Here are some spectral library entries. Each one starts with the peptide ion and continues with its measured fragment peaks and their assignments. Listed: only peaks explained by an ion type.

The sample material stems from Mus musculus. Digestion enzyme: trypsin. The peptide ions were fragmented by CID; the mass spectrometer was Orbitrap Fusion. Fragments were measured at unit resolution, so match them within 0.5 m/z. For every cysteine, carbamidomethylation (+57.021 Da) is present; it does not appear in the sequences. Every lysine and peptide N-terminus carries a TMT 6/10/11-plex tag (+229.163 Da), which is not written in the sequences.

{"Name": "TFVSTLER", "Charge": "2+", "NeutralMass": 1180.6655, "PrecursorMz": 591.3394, "mz_array": [175.2,287.2,303.3,331.3,417.3,478.4,559.4,577.5,582.4,605.4,664.5,704.5,747.6,765.6,851.5,860.5,878.6,1007.7], "intensity_array": [0.13,0.10,0.05,0.11,0.03,0.11,0.07,0.15,1.00,0.07,0.11,0.10,0.14,0.20,0.24,0.09,0.17,0.48], "ann": ["y_1","y_2-NH3","a_1","b_1","y_3","b_2","b_3-H2O","b_3","precursor-H2O^2+","y_5","b_4","y_6","b_5-H2O","b_5","y_7","b_6-H2O","b_6","b_7"]}
Estimated probability: 0.99

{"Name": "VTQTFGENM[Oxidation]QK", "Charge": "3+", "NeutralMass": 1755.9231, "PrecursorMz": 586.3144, "mz_array": [326.3,376.4,383.3,394.8,430.3,476.4,487.5,497.0,504.4,550.0,558.5,580.7,618.7,627.4,651.4,659.5,691.4,748.4,765.6,806.5,863.6,992.7,1106.7], "intensity_array": [0.14,1.00,0.21,0.06,0.09,0.11,0.07,0.08,0.73,0.15,0.14,0.10,0.15,0.64,0.15,0.30,0.12,0.07,0.10,0.62,0.24,0.37,0.12], "ann": ["y_3^2+","y_1","y_4^2+","b_5-H2O^2+","b_2","y_6^2+","y_2-NH3","b_7^2+","y_2","y_7^2+","b_3","precursor-H2O^3+","b_9-H2O^2+","b_9^2+","y_3","b_4","b_10^2+","y_4-NH3","y_4","b_5","b_6","b_7","b_8"]}
Estimated probability: 0.99

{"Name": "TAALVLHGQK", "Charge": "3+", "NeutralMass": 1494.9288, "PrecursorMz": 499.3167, "mz_array": [349.7,376.4,400.0,406.3,456.0,468.4,473.4,493.4,504.6,560.7,561.5,583.6,586.5,685.5,698.5,798.7,799.5], "intensity_array": [0.62,0.11,0.03,0.21,0.03,0.42,0.04,0.18,0.08,0.14,1.00,0.03,0.18,0.60,0.28,0.75,0.07], "ann": ["y_4^2+","y_1","b_6^2+","y_5^2+","y_6^2+","b_7^2+","b_3","precursor-H2O^3+","y_2","b_9^2+","y_3","y_9^2+","b_4","b_5","y_4","b_6","b_6 iso1"]}
Estimated probability: 0.99

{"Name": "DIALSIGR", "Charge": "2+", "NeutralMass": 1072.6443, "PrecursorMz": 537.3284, "mz_array": [158.1,175.1,215.1,232.2,328.3,430.3,458.4,459.4,528.5,545.3,598.4,616.4,617.3,701.6,729.5,842.6,899.6], "intensity_array": [0.05,0.16,0.17,0.05,0.15,0.12,0.31,0.05,0.25,0.13,0.06,1.00,0.06,0.06,1.00,0.71,0.30], "ann": ["y_1-NH3","y_1","y_2-NH3","y_2","y_3-NH3","a_2","b_2","b_2 iso1","precursor-H2O^2+","y_5","y_6-H2O","y_6","y_6 iso1","a_5","y_7","b_6","b_7"]}
Estimated probability: 0.95

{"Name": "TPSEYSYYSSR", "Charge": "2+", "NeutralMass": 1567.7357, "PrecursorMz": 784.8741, "mz_array": [303.4,331.3,495.3,515.3,644.4,775.9,876.6,894.7,925.5,1039.6,1054.6,1057.7,1220.7,1221.9,1238.7,1239.7,1307.8,1394.7], "intensity_array": [0.10,0.32,0.05,0.05,0.18,0.39,0.04,0.06,0.19,0.04,0.05,0.12,0.12,0.04,1.00,0.14,0.05,0.05], "ann": ["a_1","b_1","y_4-NH3","b_3","b_4","precursor-H2O^2+","b_6-H2O","b_6","y_7","b_7-H2O","y_8","b_7","b_8","b_8 iso1","y_10","y_10 iso1","b_9","b_10"]}
Estimated probability: 0.99